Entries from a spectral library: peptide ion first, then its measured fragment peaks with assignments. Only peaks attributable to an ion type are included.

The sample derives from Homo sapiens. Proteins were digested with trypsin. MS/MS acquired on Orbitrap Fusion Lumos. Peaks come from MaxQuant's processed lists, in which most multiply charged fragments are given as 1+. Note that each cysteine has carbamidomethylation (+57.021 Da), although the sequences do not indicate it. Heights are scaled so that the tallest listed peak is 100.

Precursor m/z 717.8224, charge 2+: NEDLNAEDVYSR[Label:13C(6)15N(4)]
```text
136.076 [13%] <Y immonium>
216.098 [29%] <a2>
226.082 [15%] <b2-18>
244.093 [58%] <b2>
359.120 [40%] <b3>
435.223 [22%] <y3>
534.292 [12%] <y4>
649.319 [26%] <y5>
778.362 [44%] <y6>
849.398 [66%] <y7>
946.419 [9%] <y8-17>
963.442 [100%] <y8>
1076.526 [41%] <y9>
1191.551 [98%] <y10>
```
Confidence: almost certain

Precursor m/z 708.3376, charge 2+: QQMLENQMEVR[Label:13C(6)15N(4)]
```text
185.127 [15%] <y1>
239.113 [14%] <b2-18>
240.098 [30%] <b2-17>
257.125 [15%] <b2>
284.196 [15%] <y2>
371.139 [51%] <b3-17>
374.173 [9%] <internal MLE>
388.166 [8%] <b3>
413.238 [7%] <y3>
484.222 [9%] <b4-17>
544.280 [8%] <y4>
612.284 [8%] <b5-18>
672.336 [8%] <y5>
769.348 [6%] <y6-17>
786.381 [76%] <y6>
897.410 [19%] <y7-18>
915.423 [100%] <y7>
1028.508 [86%] <y8>
1159.548 [96%] <y9>
```
Confidence: almost certain